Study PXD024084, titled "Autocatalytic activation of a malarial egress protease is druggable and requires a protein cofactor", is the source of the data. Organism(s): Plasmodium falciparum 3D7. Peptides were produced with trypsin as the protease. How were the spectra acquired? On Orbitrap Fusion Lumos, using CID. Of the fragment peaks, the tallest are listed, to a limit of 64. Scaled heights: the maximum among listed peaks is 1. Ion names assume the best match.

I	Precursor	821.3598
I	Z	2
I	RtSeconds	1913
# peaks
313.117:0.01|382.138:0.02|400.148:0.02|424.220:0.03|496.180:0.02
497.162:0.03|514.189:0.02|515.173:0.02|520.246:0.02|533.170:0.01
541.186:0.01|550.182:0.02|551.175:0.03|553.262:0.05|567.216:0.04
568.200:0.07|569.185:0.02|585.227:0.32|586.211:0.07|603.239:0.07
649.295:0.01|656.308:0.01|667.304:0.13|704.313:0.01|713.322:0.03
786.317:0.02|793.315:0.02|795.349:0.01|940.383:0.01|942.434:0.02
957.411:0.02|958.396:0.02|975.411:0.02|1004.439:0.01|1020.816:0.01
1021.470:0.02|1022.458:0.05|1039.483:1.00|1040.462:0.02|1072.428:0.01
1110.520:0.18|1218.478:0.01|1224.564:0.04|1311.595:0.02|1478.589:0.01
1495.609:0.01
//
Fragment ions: 424.22 = y3, 553.26 = y4, 667.30 = y5, 942.43 = y7, 1039.48 = y8, 520.25 = y8^2+, 1110.52 = y9, 1224.56 = y10, 1311.60 = y11, 656.31 = y11^2+, 713.32 = y12^2+, 603.24 = b6, 975.41 = b9, 1495.61 = b13, 649.30 = y5-H2O, 1021.47 = y8-H2O, 1022.46 = y8-NH3, 704.31 = y12-H2O^2+, 313.12 = b3-H2O, 400.15 = b4-H2O, 514.19 = b5-H2O, 515.17 = b5-NH3, 585.23 = b6-H2O, 586.21 = b6-NH3, 957.41 = b9-H2O, 958.40 = b9-NH3, 1072.43 = b10-NH3, 1478.59 = b13-NH3
ID: ESNSNAPQFNENYK
Estimated probability: 99%
Not ruled out: none in contention
PTMs: none | Theoretical neutral mass: 1640.7067 Da | Intensity explained: 86% | Backbone bonds with an ion: 10 of 13 | From protein: Merozoite surface protein MSA180 (PF3D7_1014100, Q8IJQ4) | Position in protein: 1351-1364 | Residues whose order the peaks leave open: E1-S2, Q8-F9, N12-Y13